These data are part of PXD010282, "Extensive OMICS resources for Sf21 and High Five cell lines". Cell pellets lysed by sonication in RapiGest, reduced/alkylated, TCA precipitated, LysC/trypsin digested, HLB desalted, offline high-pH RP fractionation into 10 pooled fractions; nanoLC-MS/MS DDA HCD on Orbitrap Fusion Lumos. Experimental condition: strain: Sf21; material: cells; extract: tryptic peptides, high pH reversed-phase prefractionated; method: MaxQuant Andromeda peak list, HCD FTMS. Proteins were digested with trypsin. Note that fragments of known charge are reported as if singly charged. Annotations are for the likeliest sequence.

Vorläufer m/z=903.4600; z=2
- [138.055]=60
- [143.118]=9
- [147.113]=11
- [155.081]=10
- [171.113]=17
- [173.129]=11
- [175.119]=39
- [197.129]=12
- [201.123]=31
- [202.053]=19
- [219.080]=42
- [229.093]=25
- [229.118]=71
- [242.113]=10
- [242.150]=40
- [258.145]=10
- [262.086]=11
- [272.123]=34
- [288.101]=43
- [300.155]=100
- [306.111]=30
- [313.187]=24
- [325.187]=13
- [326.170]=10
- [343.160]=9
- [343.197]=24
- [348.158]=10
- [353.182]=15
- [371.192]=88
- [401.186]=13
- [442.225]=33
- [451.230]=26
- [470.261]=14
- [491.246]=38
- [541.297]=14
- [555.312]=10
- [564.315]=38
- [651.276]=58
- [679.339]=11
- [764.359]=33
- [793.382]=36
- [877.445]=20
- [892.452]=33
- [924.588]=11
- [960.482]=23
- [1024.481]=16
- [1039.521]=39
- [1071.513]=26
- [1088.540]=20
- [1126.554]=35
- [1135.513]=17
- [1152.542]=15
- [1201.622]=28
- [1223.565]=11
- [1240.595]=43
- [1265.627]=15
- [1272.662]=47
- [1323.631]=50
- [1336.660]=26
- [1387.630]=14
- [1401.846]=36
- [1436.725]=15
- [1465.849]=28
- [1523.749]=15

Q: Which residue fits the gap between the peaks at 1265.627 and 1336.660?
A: The spacing comes out at 71.033. That corresponds to alanine (A), residue mass 71.037.

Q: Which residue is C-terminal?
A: Lysine, written K.

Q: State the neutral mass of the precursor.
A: 1804.905 Da, found by subtracting 1.00728 from the m/z and multiplying the difference by 2.

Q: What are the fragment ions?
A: 147.11 [y_1]; 201.12 [a_2]; 229.12 [b_2]; 242.15 [int(AAV)]; 258.15 [y_2-H2O]; 272.12 [int(EAA)]; 300.16 [b_3]; 313.19 [int(AIQ)]; 343.20 [a_4]; 353.18 [b_4-H2O]; 371.19 [b_4]; 470.26 [b_5]; 491.25 [y_4]; 541.30 [b_6]; 651.28 [y_5]; 764.36 [y_6]; 877.45 [y_7]; 960.48 [y_8-CH4SO]; 1024.48 [y_8]; 1088.54 [y_9-CH4SO]; 1135.51 [y_9-NH3]; 1152.54 [y_9]; 1201.62 [y_10-CH4SO]; 1265.63 [y_10]; 1272.66 [y_11-CH4SO]; 1336.66 [y_11]

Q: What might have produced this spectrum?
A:
* VEAAVAIQM(+15.99)LLC(+57.02)SQEK, probability 0.99

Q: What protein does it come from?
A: Importin-7 isoform X1 (LOC118279335, A0A9R0DII1, Spodoptera frugiperda), residues 517 to 532; it is shared, with other genes numbering 1.